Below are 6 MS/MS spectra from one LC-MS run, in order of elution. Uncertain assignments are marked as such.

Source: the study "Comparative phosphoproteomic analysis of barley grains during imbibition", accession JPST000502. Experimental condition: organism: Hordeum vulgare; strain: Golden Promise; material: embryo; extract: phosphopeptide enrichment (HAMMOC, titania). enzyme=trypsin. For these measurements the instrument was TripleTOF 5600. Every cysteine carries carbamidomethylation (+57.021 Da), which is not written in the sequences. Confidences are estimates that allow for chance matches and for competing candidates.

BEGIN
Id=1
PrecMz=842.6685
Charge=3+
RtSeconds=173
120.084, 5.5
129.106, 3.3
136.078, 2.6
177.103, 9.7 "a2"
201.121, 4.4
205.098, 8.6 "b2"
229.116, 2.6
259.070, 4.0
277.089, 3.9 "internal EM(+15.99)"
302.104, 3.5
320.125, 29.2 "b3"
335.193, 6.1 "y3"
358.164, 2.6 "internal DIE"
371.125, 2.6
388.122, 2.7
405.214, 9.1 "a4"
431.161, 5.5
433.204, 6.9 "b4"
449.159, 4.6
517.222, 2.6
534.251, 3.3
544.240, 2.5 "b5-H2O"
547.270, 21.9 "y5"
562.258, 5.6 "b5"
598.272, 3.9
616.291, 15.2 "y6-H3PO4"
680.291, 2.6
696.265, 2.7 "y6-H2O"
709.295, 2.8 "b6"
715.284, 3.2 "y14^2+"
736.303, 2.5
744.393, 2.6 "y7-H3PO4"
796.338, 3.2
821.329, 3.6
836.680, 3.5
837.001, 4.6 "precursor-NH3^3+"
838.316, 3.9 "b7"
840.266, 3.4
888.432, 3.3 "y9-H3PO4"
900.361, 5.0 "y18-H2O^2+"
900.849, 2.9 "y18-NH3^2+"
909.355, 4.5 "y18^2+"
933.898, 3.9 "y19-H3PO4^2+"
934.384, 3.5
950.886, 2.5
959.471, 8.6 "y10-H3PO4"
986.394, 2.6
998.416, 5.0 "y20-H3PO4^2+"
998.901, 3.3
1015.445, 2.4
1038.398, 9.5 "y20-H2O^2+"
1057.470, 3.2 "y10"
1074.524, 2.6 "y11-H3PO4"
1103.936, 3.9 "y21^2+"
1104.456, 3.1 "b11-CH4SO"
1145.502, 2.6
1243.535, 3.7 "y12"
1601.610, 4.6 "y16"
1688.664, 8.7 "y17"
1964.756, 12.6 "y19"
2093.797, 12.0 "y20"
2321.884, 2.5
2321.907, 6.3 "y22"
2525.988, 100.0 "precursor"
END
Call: GFDIEM(+15.99)ESGDADADAGSKS(+79.97)PDTSK [high, 99%]
Monoisotopic mass: 2524.9789 Da
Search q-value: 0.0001
Observed mass: 2524.984 Da

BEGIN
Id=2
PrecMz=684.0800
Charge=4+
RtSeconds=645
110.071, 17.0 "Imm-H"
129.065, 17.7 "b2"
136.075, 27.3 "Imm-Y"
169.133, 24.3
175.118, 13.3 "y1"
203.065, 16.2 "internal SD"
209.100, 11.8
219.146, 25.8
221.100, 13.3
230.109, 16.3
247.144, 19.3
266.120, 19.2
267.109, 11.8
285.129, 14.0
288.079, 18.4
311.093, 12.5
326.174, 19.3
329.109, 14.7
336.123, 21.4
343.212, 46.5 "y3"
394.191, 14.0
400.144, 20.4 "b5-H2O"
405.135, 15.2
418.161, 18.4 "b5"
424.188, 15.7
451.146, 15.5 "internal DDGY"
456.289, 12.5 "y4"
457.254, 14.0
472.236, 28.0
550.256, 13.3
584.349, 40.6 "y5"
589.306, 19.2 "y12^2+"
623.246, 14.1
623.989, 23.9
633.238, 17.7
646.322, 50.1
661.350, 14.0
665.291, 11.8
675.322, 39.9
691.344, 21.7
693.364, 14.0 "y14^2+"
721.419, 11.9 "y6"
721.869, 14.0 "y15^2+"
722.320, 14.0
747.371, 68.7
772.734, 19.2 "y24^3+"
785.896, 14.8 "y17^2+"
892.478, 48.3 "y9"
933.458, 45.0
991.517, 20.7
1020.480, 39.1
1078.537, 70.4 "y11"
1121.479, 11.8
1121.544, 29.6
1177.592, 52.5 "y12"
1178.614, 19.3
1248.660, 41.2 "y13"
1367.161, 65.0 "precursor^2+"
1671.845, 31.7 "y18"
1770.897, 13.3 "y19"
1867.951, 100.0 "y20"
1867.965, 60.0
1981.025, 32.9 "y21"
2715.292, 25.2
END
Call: AGSSDDGYLPVTGAGHAVGEGGGHQLPAR [high, 99%]
Monoisotopic mass: 2732.2903 Da
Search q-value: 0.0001
Observed mass: 2732.291 Da
Apparently also in the isolation window: VFTSWTGGGAAASR, 2+, precursor 684.34. Ions: b2 at 247.144, y8 at 646.322, y9 at 747.371, y10 at 933.458, y11 at 1020.480

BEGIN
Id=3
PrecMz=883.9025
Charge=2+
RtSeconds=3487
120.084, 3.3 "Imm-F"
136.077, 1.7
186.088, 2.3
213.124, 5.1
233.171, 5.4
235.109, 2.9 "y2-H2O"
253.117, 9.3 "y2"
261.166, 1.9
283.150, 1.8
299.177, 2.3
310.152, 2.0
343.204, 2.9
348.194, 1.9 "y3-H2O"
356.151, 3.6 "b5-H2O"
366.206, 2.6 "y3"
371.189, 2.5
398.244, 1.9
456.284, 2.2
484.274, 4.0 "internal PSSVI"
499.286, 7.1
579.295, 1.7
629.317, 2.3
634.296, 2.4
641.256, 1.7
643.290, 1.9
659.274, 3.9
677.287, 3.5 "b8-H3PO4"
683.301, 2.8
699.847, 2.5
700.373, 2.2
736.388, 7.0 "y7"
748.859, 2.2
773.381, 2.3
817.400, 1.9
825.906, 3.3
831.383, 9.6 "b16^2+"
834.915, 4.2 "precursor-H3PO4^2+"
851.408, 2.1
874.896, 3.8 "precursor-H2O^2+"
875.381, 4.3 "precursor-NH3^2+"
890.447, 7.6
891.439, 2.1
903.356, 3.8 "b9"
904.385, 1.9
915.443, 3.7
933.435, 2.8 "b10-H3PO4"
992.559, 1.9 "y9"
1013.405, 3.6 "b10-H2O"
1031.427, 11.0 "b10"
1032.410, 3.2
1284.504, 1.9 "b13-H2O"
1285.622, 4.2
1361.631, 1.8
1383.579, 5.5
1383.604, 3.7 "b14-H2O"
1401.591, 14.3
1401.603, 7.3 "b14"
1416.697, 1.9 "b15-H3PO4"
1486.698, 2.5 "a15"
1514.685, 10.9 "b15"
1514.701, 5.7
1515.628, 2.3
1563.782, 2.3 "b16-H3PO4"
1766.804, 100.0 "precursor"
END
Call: AGASSSS(+79.97)FKQPSSVIFS [very low, 30%]; AGASS(+79.97)SSFKQPSSVIFS [very low, 25%]; AGASSS(+79.97)SFKQPSSVIFS [very low, 15%]; AGAS(+79.97)SSSFKQPSSVIFS [very low, 15%]
The fragments leave the site open.
Observed mass: 1765.790 Da

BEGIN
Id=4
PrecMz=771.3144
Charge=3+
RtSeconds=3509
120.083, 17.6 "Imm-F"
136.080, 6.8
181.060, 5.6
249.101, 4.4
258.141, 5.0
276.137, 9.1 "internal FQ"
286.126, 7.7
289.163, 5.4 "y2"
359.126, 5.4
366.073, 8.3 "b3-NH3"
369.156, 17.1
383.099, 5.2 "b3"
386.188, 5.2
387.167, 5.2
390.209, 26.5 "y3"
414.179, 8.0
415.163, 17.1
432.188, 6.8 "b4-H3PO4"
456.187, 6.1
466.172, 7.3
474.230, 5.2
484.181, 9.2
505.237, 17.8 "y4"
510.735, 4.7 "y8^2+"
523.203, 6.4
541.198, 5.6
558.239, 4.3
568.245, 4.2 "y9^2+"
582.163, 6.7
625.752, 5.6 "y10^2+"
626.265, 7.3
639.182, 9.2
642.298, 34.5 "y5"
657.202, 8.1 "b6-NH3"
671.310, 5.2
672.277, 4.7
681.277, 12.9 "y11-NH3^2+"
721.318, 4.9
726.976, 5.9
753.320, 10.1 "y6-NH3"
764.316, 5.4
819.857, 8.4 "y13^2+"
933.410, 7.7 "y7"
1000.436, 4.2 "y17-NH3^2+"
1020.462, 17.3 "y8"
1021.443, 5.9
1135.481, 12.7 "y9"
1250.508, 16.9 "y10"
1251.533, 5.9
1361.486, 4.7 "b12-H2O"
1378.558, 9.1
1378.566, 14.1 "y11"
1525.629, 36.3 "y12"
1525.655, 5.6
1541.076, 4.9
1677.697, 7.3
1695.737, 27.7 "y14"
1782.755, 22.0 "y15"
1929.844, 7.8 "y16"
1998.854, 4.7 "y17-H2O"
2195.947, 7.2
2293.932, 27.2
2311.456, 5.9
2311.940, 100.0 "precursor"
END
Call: QS(+79.97)SFSGLFQDDSYQHDTNR [low, 55%]; QSS(+79.97)FSGLFQDDSYQHDTNR [low, 40%]
The fragments leave the site open.
Observed mass: 2310.921 Da

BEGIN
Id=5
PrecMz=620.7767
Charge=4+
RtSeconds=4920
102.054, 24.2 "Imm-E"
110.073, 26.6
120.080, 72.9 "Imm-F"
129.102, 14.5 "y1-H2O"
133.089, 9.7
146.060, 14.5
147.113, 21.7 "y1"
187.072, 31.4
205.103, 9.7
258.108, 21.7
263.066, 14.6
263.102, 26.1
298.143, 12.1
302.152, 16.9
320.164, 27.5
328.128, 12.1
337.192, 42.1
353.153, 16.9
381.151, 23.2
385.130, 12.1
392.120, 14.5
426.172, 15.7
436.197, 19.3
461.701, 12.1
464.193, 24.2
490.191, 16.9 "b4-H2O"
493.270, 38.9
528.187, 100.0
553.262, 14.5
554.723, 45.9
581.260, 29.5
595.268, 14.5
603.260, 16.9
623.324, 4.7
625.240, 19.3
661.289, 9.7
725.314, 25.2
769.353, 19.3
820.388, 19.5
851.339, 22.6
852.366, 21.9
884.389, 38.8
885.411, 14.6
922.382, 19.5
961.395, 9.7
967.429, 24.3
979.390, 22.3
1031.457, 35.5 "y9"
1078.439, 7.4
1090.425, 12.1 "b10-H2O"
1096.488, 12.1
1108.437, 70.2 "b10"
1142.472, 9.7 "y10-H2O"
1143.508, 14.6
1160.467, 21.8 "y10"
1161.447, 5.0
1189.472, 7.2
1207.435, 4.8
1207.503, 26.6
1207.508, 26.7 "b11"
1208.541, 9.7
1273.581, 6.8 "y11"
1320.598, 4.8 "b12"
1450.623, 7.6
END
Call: TNYEVSDPDSVLEGDLDGFIS(+79.97)K [low, 60%]
Observed mass: 2479.078 Da

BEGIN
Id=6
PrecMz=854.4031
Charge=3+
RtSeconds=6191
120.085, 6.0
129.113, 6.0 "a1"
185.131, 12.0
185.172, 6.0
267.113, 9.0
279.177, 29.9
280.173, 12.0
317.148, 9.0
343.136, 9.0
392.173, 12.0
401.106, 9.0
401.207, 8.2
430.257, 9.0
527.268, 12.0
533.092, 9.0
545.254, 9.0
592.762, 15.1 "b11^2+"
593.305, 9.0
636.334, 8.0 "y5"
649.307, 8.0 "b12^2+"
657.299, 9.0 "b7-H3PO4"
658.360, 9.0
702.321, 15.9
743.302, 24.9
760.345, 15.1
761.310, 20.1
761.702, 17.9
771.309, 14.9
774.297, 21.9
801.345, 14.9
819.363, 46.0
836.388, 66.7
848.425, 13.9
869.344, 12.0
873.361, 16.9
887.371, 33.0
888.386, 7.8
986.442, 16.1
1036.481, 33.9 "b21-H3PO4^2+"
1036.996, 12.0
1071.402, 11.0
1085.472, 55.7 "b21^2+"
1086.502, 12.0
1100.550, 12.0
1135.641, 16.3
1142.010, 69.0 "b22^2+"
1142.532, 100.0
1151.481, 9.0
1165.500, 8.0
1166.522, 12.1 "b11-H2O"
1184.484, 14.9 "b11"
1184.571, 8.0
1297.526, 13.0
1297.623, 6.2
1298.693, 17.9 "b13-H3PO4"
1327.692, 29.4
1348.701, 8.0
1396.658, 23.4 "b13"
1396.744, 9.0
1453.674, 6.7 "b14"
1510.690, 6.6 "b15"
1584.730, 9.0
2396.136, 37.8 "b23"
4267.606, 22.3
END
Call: RGVS(+79.97)M(+15.99)GATTNILVGGGDKDEDIIF [low, 55%]; RGVSM(+15.99)GAT(+79.97)TNILVGGGDKDEDIIF [very low, 15%]; RGVSM(+15.99)GATT(+79.97)NILVGGGDKDEDIIF [very low, 15%]
The fragments leave the site open.
Observed mass: 2560.187 Da